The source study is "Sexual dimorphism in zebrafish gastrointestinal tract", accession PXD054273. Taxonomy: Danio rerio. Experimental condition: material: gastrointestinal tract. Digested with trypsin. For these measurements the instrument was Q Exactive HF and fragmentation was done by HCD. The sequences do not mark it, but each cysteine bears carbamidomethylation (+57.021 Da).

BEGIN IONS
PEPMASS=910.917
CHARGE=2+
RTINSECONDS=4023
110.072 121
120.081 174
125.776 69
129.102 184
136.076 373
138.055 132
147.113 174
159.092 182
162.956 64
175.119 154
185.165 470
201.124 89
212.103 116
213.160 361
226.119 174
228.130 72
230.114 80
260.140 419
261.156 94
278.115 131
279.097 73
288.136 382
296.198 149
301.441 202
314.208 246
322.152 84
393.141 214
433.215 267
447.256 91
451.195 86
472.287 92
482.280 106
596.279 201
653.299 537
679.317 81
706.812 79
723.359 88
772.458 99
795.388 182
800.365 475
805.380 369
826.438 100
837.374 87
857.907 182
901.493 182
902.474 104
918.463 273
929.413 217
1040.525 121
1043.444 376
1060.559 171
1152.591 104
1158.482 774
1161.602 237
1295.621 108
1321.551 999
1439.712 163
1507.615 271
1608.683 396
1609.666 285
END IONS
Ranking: no peptide assigned
Observed mass: 1819.819 Da